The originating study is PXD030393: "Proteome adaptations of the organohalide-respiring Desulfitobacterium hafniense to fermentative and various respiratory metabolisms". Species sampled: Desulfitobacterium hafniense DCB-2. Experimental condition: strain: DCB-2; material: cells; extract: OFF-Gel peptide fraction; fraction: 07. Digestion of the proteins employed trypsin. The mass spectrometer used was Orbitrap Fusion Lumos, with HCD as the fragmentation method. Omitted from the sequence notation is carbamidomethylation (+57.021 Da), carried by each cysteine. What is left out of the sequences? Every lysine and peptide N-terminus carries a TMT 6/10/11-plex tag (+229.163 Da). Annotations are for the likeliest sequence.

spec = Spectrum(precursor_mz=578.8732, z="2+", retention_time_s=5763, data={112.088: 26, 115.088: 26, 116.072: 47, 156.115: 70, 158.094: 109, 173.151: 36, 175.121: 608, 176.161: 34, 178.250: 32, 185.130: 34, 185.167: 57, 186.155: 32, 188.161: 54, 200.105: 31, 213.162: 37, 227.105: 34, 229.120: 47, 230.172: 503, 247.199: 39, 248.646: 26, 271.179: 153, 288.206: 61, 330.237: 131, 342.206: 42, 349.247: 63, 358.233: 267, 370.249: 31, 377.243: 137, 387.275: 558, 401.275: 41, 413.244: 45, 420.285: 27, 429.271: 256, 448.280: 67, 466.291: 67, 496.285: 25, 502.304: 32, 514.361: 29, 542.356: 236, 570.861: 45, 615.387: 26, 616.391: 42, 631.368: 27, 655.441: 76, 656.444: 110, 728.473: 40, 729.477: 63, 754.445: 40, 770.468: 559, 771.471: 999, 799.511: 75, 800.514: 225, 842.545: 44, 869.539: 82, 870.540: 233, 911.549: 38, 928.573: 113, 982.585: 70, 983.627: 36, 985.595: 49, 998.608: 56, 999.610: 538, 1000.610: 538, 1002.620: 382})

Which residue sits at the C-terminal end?
That is arginine (R).

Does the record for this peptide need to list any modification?
No modification to report.

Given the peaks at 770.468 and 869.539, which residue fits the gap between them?
With a residue mass of 99.068, valine (V) matches the gap of 99.071.

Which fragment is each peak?
175.121 = y1, 288.206 = y2, 387.275 = y3, 502.304 = y4, 615.387 = y5, 728.473 = y6, 799.511 = y7, 358.233 = b1, 429.271 = b2, 542.356 = b3, 655.441 = b4, 770.468 = b5, 869.539 = b6, 158.094 = y1-NH3, 271.179 = y2-NH3, 370.249 = y3-NH3, 330.237 = a1, 401.275 = a2, 514.361 = a3, 342.206 = internal-LLD, 413.244 = internal-ALLD, 112.088 = imm. R-NH3, 230.172 = intact tag

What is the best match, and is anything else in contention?
1. QALLDVLR (prob. 0.99)

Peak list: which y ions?
y1, y2, y3, y4, y5, y6 and y7.

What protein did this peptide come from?
tetrahydrofolate synthase (Dhaf_4360, B8FVG3), residues 450 to 457.

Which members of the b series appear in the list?
b1, b2, b3, b4, b5 and b6.